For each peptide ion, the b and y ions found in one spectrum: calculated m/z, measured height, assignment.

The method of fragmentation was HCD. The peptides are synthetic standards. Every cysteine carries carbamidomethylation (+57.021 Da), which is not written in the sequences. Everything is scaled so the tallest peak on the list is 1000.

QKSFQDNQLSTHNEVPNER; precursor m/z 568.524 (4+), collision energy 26
175.12 : 28 = y1 / 257.16 : 9 = b2 / 258.13 : 195 = y4^2 / 367.68 : 44 = b6^2 / 418.20 : 46 = y3 / 424.70 : 73 = b7^2
475.24 : 33 = y12^3 / 488.73 : 85 = b8^2 / 491.26 : 33 = b4 / 497.74 : 126 = y8^2 / 513.25 : 15 = y13^3 / 515.26 : 1000 = y4
545.27 : 30 = b9^2 / 548.26 : 91 = y9^2 / 553.26 : 89 = b14^3 / 591.78 : 771 = y10^2 / 614.33 : 101 = y5 / 619.32 : 26 = b5
639.31 : 44 = b11^2 / 648.32 : 829 = y11^2 / 672.31 : 14 = y17^3 / 712.35 : 183 = y12^2 / 715.01 : 50 = y18^3 / 734.35 : 44 = b6
743.37 : 72 = y6 / 769.37 : 108 = y13^2 / 826.88 : 106 = y14^2 / 829.38 : 139 = b14^2 / 848.39 : 59 = b7 / 857.41 : 112 = y7
878.92 : 26 = b15^2 / 890.91 : 16 = y15^2 / 976.45 : 16 = b8

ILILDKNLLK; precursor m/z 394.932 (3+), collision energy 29
147.11 : 402 = y1 / 227.18 : 688 = b2 / 260.20 : 134 = y2 / 365.73 : 27 = y6^2 / 373.28 : 46 = y3 / 422.27 : 388 = y7^2
478.81 : 395 = y8^2 / 487.32 : 171 = y4 / 535.35 : 166 = y9^2 / 615.42 : 280 = y5 / 730.45 : 774 = y6 / 810.51 : 155 = b7
843.53 : 1000 = y7 / 956.61 : 45 = y8

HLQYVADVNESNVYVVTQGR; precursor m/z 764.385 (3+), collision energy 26
175.12 : 66 = y1 / 232.14 : 63 = y2 / 251.15 : 70 = b2 / 360.20 : 66 = y3 / 379.21 : 21 = b3 / 461.25 : 245 = y4
463.74 : 73 = b8^2 / 520.76 : 21 = b9^2 / 542.27 : 32 = b4 / 560.32 : 409 = y5 / 585.28 : 191 = b10^2 / 628.80 : 74 = b11^2
641.34 : 165 = b5 / 659.38 : 400 = y6 / 685.82 : 34 = b12^2 / 712.38 : 138 = b6 / 735.35 : 530 = b13^2 / 822.45 : 1000 = y7
827.40 : 265 = b7 / 921.52 : 128 = y8 / 926.47 : 296 = b8 / 1035.56 : 94 = y9 / 1040.52 : 129 = b9 / 1122.59 : 141 = y10
1169.56 : 76 = b10 / 1370.63 : 73 = b12 / 1469.70 : 40 = b13

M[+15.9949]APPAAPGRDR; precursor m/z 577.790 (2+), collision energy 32
175.12 : 196 = y1 / 219.08 : 73 = b2 / 316.13 : 39 = b3 / 371.70 : 13 = y7^2 / 420.23 : 87 = y8^2 / 468.75 : 1000 = y9^2
484.22 : 15 = b5 / 504.27 : 48 = y10^2 / 555.26 : 22 = b6 / 600.32 : 63 = y5 / 671.36 : 23 = y6 / 742.40 : 14 = y7
839.45 : 84 = y8 / 936.50 : 86 = y9 / 980.46 : 64 = b10

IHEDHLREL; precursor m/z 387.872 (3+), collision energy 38
132.10 : 109 = y1 / 251.15 : 364 = b2 / 261.14 : 25 = y2 / 316.64 : 25 = b5^2 / 334.20 : 165 = y5^2 / 380.19 : 30 = b3
391.71 : 34 = y6^2 / 417.25 : 1000 = y3 / 456.23 : 28 = y7^2 / 495.22 : 117 = b4 / 515.76 : 17 = b8^2 / 524.76 : 88 = y8^2
530.33 : 930 = y4 / 667.39 : 964 = y5 / 782.42 : 359 = y6 / 911.46 : 412 = y7

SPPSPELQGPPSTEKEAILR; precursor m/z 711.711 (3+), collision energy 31
175.12 : 104 = y1 / 185.09 : 704 = b2 / 282.14 : 181 = b3 / 288.20 : 61 = y2 / 365.23 : 32 = y6^2 / 369.18 : 160 = b4
401.29 : 29 = y3 / 472.32 : 127 = y4 / 480.28 : 19 = y8^2 / 572.32 : 50 = y10^2 / 595.27 : 29 = b6 / 601.37 : 138 = y5
620.85 : 374 = y11^2 / 649.36 : 285 = y12^2 / 708.36 : 35 = b7 / 713.39 : 121 = y13^2 / 729.46 : 115 = y6 / 769.93 : 195 = y14^2
834.45 : 65 = y15^2 / 836.41 : 26 = b8 / 858.50 : 77 = y7 / 882.98 : 914 = y16^2 / 893.44 : 50 = b9 / 926.49 : 267 = y17^2
959.55 : 85 = y8 / 975.02 : 1000 = y18^2 / 1046.58 : 87 = y9 / 1143.64 : 243 = y10 / 1240.69 : 379 = y11 / 1297.71 : 467 = y12
1425.77 : 145 = y13 / 1538.85 : 43 = y14

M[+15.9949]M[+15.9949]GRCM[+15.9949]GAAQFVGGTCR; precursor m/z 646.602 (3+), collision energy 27
175.12 : 45 = y1 / 295.08 : 30 = b2 / 325.16 : 35 = y6^2 / 335.15 : 23 = y2 / 398.69 : 30 = y7^2 / 408.14 : 17 = b6^2
436.20 : 26 = y3 / 436.65 : 93 = b7^2 / 462.72 : 17 = y8^2 / 472.17 : 325 = b8^2 / 493.22 : 115 = y4 / 498.24 : 16 = y9^2
507.68 : 231 = b9^2 / 550.24 : 1000 = y5 / 571.71 : 572 = b10^2 / 645.25 : 420 = b11^2 / 649.31 : 648 = y6 / 694.78 : 67 = b12^2
723.29 : 19 = b13^2 / 793.85 : 21 = y14^2 / 796.38 : 557 = y7 / 815.27 : 26 = b6 / 822.36 : 94 = y15^2 / 872.29 : 20 = b7
924.44 : 173 = y8 / 943.33 : 78 = b8 / 995.47 : 122 = y9 / 1014.36 : 152 = b9 / 1142.42 : 76 = b10 / 1289.49 : 24 = b11

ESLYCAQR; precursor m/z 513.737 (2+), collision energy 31
175.12 : 116 = y1 / 217.08 : 86 = b2 / 267.63 : 28 = y4^2 / 303.18 : 93 = y2 / 330.17 : 28 = b3 / 349.16 : 100 = y5^2
374.21 : 370 = y3 / 405.70 : 18 = y6^2 / 493.23 : 5 = b4 / 534.25 : 1000 = y4 / 697.31 : 831 = y5 / 810.39 : 208 = y6
897.42 : 52 = y7

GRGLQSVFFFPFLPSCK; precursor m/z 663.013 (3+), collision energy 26
147.11 : 33 = y1 / 307.14 : 28 = y2 / 349.70 : 32 = b7^2 / 423.24 : 80 = b8^2 / 424.72 : 445 = y7^2 / 491.23 : 473 = y4
496.77 : 81 = b9^2 / 498.25 : 123 = y8^2 / 512.29 : 31 = b5 / 570.30 : 39 = b10^2 / 599.33 : 52 = b6 / 604.31 : 109 = y5
618.83 : 21 = b11^2 / 698.39 : 205 = b7 / 751.38 : 96 = y6 / 845.46 : 249 = b8 / 848.43 : 1000 = y7 / 992.53 : 358 = b9
995.50 : 155 = y8 / 1139.60 : 288 = b10 / 1142.57 : 100 = y9 / 1289.64 : 65 = y10

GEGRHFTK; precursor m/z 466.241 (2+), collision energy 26
147.11 : 982 = y1 / 187.07 : 79 = b2 / 248.16 : 986 = y2 / 342.66 : 209 = b6^2 / 373.21 : 1000 = y6^2 / 393.19 : 817 = b7^2
395.23 : 181 = y3 / 400.19 : 249 = b4 / 537.25 : 396 = b5 / 684.32 : 605 = b6 / 745.41 : 317 = y6 / 785.37 : 661 = b7

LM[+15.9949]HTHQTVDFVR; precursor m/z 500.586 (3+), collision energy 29
175.12 : 210 = y1 / 261.13 : 242 = b2 / 268.64 : 5 = y4^2 / 274.19 : 80 = y2 / 318.18 : 37 = y5^2 / 318.65 : 111 = b5^2
382.68 : 505 = b6^2 / 398.19 : 72 = b3 / 421.26 : 476 = y3 / 432.73 : 78 = y7^2 / 433.20 : 396 = b7^2 / 482.74 : 84 = b8^2
499.23 : 60 = b4 / 501.26 : 713 = y8^2 / 536.28 : 871 = y4 / 540.25 : 130 = b9^2 / 551.79 : 298 = y9^2 / 613.78 : 19 = b10^2
620.32 : 1000 = y10^2 / 635.35 : 449 = y5 / 636.29 : 101 = b5 / 663.32 : 5 = b11^2 / 693.83 : 336 = y11^2 / 736.40 : 511 = y6
764.35 : 15 = b6 / 864.46 : 132 = y7 / 1001.52 : 115 = y8 / 1079.49 : 6 = b9 / 1102.56 : 35 = y9